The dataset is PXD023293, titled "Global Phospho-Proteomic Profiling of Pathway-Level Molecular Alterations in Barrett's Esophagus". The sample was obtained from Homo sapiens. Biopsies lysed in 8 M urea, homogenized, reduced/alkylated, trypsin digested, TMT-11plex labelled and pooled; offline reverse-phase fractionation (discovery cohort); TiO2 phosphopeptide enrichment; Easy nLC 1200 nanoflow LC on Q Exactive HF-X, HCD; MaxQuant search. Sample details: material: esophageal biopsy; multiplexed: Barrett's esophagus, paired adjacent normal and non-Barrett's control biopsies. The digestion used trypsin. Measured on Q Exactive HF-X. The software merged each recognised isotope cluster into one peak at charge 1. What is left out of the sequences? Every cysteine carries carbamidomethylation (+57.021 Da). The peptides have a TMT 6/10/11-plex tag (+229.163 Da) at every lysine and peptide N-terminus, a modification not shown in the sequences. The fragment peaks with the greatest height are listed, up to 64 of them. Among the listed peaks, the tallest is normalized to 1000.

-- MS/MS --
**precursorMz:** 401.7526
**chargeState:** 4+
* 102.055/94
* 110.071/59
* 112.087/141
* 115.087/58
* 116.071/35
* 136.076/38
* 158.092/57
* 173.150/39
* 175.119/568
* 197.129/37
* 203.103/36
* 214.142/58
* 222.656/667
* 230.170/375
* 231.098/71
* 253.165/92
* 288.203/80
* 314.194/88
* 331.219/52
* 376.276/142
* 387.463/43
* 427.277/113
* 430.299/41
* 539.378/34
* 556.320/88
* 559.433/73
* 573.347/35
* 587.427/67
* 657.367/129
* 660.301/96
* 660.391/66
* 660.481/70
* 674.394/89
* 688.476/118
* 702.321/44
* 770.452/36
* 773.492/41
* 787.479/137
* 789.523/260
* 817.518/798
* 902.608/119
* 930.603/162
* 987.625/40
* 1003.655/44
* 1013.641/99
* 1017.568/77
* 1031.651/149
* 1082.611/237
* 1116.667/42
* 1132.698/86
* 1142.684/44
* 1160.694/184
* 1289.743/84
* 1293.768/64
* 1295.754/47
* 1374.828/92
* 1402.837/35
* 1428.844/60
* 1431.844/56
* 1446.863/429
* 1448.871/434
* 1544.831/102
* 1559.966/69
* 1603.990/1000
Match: TLTERLREK (confidence 90%)
Formula: C64[13C]8H128N18[15N]2O20
Precursor error: -0.6 ppm
Matched intensity: 27%
Bond coverage: 5 of 8
From protein: Sterol regulatory element-binding protein cleavage-activating protein (SCAP, Q12770)
Protein's organism: Homo sapiens
Precursor neutral mass: 1602.981 Da
Labelled peaks: y1 = 376.28; y2++ = 253.17; y5 = 930.60; y7 = 1160.69; b1 = 331.22; b4 = 674.39; y7-H2O = 1142.68; prec = 1603.99; imm E = 102.06; imm R-NH3 = 112.09; whole tag = 230.17